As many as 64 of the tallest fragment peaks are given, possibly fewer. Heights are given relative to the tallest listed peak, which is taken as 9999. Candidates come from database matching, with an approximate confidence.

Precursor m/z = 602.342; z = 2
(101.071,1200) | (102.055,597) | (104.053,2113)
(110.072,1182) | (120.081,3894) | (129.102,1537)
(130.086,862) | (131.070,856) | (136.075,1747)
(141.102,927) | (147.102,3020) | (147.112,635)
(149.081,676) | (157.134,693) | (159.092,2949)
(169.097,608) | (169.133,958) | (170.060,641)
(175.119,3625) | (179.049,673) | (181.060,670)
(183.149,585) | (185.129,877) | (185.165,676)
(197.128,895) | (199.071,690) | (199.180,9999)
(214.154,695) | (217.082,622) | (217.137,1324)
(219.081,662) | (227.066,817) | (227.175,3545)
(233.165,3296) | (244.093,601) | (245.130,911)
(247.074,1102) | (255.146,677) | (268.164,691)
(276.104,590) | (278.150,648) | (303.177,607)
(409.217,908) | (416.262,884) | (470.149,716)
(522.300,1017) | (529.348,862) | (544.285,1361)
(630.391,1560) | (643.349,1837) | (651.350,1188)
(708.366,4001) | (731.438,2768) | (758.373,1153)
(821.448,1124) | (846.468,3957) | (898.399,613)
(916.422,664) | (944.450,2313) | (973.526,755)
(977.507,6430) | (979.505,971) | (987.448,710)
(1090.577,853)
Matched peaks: a2 at 199.180, y8 at 977.507, y7 at 846.468, y1 at 175.119, b2 at 227.175, y6 at 731.438, imm M at 104.053, y5 at 630.391, imm Q at 101.071, y3 at 416.262, y4 at 529.348, y2 at 303.177
Hits:
#1 LLMDTTLIQR [near certain, 99%]
PTMs: none
Monoisotopic mass: 1202.6693 Da
Explained intensity: 39%
Bond coverage: 8 of 9
Source protein: AAA+ ATPase domain-containing protein (CHLRE_02g107350v5, A0A2K3E2Q0)
Position in protein: 3499-3508
Precursor neutral mass: 1202.669 Da

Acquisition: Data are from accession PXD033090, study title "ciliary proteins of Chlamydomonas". This sample is of Chlamydomonas reinhardtii origin. Sample details: strain: 21gr (CC-1690, mt+); genotype: wild type; material: cilia. Cleaved with trypsin. The instrument was Q Exactive HF, and the fragmentation method was HCD.